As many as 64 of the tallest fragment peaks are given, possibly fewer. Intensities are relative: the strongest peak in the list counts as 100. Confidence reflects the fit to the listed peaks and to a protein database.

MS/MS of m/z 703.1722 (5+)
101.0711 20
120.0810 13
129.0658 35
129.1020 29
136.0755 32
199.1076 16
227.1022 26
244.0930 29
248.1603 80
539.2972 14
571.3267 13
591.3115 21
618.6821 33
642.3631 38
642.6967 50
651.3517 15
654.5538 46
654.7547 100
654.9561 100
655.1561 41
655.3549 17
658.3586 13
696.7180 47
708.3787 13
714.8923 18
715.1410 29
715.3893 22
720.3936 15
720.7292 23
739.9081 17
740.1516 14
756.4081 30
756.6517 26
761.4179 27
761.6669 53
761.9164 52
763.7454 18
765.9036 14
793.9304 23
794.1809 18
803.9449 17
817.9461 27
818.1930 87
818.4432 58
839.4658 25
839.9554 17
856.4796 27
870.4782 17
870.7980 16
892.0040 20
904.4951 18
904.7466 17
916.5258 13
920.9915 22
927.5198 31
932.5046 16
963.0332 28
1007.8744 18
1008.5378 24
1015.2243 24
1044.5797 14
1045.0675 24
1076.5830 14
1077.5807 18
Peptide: GADPESVGRLLEEAYAAAPFVRLLGRNQPADTK
Estimated probability: 0.90
Precursor mass error: +0.8 ppm
Share of listed intensity explained: 48%
Bond coverage: 9 of 32
Organism: Akkermansia muciniphila
Order taken from the database: G1-A2, P4-E13, P19-D31, T32-K33
Peak identities: 248.1603 y(2), 856.4796 y(15)^2, 571.3267 y(15)^3, 892.0040 y(16)^2, 927.5198 y(17)^2, 618.6821 y(17)^3, 963.0332 y(18)^2, 642.3631 y(18)^3, 1044.5797 y(19)^2, 696.7180 y(19)^3, 720.3936 y(20)^3, 654.5538 y(30)^5, 129.0658 b(2), 244.0930 b(3), 129.1020 y(1)-H2O, 1077.5807 b(11)-H2O, 101.0711 a(2), 120.0810 imm F, 136.0755 imm Y, 642.6967 y(18)^3 M+1, 654.7547 y(30)^5 M+1, 654.9561 y(30)^5 M+2, 655.1561 y(30)^5 M+3, 720.7292 y(20)^3 M+1

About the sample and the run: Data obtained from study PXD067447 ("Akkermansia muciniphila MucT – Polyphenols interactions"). Sample origin: Akkermansia muciniphila ATCC BAA-835. Cleaved with trypsin. Run on Orbitrap Exploris 480, fragmented with HCD.